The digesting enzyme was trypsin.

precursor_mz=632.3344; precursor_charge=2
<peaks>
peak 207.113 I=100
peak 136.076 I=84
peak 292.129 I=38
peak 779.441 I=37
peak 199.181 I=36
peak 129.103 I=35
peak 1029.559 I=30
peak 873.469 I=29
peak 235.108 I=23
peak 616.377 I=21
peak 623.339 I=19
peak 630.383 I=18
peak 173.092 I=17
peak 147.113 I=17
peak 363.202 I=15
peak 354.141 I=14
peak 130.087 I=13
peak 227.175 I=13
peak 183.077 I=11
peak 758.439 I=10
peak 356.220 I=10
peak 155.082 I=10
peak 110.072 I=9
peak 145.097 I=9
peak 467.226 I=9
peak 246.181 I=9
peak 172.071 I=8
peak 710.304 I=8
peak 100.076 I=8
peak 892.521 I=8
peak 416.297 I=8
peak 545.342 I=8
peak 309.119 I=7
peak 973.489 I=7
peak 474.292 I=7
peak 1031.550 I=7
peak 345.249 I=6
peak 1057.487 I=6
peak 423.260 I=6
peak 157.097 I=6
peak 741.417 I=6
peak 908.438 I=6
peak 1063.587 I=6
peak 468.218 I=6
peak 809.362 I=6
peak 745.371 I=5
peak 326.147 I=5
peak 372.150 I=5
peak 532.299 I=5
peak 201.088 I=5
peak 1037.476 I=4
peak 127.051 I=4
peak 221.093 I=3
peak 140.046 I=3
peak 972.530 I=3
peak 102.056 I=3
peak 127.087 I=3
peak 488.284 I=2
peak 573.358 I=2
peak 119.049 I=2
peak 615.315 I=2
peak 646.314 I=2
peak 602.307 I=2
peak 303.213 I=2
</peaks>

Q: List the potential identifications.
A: EAGNLYAELRK - good

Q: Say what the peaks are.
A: 136.076 [Imm-Y] | 779.441 [y6] | 129.103 [y1-H2O] | 616.377 [y5] | 623.339 [precursor-H2O²⁺] | 173.092 [a2] | 147.113 [y1] | 354.141 [b4-H2O] | 130.087 [y1-NH3] | 183.077 [b2-H2O] | 467.226 [b5-H2O] | 892.521 [y7] | 416.297 [y3] | 545.342 [y4] | 1063.587 [y9] | 372.150 [b4] | 532.299 [y9²⁺] | 201.088 [b2] | 102.056 [a1] | 303.213 [y2]
Looks chimeric with: LIEVVSEEAM[Oxidation]K (2+), giving 227.175 [b2] | 356.220 [b3] | 710.304 [y6] | 908.438 [y8] | 1037.476 [y9]